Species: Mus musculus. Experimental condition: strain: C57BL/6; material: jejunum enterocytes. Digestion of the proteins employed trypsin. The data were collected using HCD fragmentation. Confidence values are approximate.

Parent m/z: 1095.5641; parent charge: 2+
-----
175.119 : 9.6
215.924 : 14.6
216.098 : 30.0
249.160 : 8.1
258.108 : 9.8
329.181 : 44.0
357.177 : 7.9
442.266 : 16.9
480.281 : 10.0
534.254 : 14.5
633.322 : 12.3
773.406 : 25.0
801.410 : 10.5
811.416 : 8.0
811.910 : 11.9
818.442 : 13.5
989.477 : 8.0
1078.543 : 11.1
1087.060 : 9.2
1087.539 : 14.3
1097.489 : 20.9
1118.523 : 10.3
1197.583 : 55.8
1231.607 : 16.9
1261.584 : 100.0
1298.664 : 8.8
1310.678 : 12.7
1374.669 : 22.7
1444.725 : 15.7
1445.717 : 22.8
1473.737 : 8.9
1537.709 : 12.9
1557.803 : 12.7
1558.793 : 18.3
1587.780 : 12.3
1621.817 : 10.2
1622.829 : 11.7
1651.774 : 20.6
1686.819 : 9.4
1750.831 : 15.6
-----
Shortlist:
  YLQEVINVLETDGHFREK (high)
Modified residues: none
Backbone bonds with an ion: 7 of 17
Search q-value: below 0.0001
Source protein: Nucleobindin-1 (Nucb1, Q02819)
Taxon: Mus musculus
Neutral mass: 2189.114 Da
Identified fragments: a2 = 249.160, b4 = 534.254, b5 = 633.322, y6 = 773.406, y8 = 989.477, prec-NH3 2+ = 1087.060, y9 = 1118.523, y10 = 1231.607, y12 = 1444.725, y12 13C = 1445.717, y13 = 1557.803, y13 13C = 1558.793